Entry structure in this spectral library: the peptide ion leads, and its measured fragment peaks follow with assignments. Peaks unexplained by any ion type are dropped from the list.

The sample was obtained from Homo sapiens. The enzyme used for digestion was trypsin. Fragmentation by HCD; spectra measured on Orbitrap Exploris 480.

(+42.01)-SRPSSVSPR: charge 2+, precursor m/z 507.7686
m/z=112.087, I=58.0 immonium R-NH3
m/z=157.097, I=12.1 internal PS-CO
m/z=157.109, I=11.4 y1-H2O
m/z=158.093, I=25.1 y1-NH3
m/z=175.119, I=100.0 y1
m/z=185.092, I=9.9 internal PS
m/z=254.113, I=7.2 internal PSS-H2O
m/z=255.145, I=38.7 y2-NH3
m/z=258.156, I=11.3 a2
m/z=268.140, I=6.0 b2-H2O
m/z=272.124, I=9.3 internal PSS
m/z=272.172, I=14.1 y2
m/z=286.151, I=34.5 b2
m/z=342.178, I=8.9 y3-NH3
m/z=359.204, I=10.1 y3
m/z=365.198, I=8.3 y7^2+
m/z=434.736, I=9.0 y8-NH3^2+
m/z=498.766, I=5.9 precursor-H2O^2+
m/z=529.273, I=4.8 a5
m/z=539.256, I=5.7 b5-H2O
m/z=545.305, I=12.5 y5
m/z=557.267, I=17.9 b5
m/z=628.342, I=22.4 a6
m/z=632.336, I=31.3 y6
m/z=656.336, I=12.9 b6
m/z=711.380, I=7.7 y7-H2O
m/z=715.373, I=24.3 a7
m/z=725.356, I=8.3 b7-H2O
m/z=729.389, I=81.6 y7
m/z=743.369, I=18.5 b7
Confidence: near certain